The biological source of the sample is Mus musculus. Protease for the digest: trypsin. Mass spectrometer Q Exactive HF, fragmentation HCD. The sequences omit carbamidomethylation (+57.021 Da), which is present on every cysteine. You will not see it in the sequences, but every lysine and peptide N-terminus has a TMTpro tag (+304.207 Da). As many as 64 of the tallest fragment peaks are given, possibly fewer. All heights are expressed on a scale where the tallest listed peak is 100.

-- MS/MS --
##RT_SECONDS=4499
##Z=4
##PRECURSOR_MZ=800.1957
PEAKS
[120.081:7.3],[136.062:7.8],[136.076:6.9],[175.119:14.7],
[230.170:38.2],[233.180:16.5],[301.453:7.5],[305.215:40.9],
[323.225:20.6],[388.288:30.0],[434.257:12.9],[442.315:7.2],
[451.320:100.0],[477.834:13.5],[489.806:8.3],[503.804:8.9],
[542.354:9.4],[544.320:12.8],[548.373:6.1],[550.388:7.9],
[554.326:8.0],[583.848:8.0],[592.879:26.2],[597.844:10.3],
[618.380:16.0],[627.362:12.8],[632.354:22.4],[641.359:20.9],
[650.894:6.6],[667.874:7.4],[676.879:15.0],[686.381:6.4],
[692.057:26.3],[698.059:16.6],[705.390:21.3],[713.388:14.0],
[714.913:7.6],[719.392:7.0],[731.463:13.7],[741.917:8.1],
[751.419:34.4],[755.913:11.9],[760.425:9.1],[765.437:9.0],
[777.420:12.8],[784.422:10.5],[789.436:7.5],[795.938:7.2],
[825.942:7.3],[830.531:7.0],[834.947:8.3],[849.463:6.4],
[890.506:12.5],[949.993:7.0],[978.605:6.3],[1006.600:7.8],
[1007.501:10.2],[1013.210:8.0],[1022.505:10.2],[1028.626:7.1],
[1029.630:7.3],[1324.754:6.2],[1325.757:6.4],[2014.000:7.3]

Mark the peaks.
451.320 y1 +K
442.315 y2^2 +K
477.834 y3^2 +A
542.354 y4^2 +E
592.879 y5^2 +T
714.913 y7^2 +ED
765.437 y8^2 +T
434.257 b1 +E
1006.600 b6
503.804 b6^2
554.326 b7^2 +T
597.844 b8^2 +S
641.359 b9^2 +S
676.879 b10^2 +A
705.390 b11^2 +G
755.913 b12^2 +T
784.422 b13^2 +G
834.947 b14^2 +T
949.993 b16^2 +TE
2014.000 b17 +D
1007.501 b17^2
777.420 b4-NH3
890.506 b5-NH3
632.354 b9-H2O^2
667.874 b10-H2O^2
825.942 b14-H2O^2
978.605 a6
795.938 precursor-NH3^4
120.081 F immonium
305.215 cleaved tag

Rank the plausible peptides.
ERFGIVTSSAGTGTTEDTEAKK (almost certain, 99%)

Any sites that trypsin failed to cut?
Total missed: 2 (after R2 and K21).

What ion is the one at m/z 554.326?
Ion: b7^2. m/z: 554.326. Corresponds to the first 7 residues (ERFGIVT), charge 2+.

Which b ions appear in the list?
b1, b6, b7, b8, b9, b10, b11, b12, b13, b14, b16 and b17.